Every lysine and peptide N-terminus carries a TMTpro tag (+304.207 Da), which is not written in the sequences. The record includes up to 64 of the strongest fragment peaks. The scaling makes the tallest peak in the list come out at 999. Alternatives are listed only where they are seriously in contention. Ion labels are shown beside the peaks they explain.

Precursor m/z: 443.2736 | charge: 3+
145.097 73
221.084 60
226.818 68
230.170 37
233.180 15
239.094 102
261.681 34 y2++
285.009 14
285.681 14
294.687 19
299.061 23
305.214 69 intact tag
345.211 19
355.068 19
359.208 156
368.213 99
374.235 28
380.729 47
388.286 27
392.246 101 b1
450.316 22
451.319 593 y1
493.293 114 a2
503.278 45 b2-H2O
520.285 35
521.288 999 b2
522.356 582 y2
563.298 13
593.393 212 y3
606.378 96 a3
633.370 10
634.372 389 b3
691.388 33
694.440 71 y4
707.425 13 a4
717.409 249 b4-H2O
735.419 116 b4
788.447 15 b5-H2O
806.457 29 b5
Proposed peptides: {"SEITAAK": 0.99}
Modified residues: only the fixed ones; Elemental formula: C46[13C]14H104N10[15N]4O18; Monoisotopic mass: 1326.8004 Da; Precursor mass error: -1.1 ppm; Explained intensity: 80%; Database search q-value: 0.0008; Protein match: Uncharacterized protein (Bd0161, Q6MRC7); Location: 84-90; Observed mass: 1326.799 Da

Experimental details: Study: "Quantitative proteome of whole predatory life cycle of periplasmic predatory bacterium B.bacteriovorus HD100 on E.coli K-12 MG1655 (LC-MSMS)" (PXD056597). The origin of the sample is Bdellovibrio bacteriovorus HD100. Sample conditions: strain: HD100 and K-12 MG1655; material: cell pellet; genotype: wild type; medium: Ca/HEPES buffer. Enzyme used for proteolysis: trypsin. Instrument used: Orbitrap Fusion Lumos.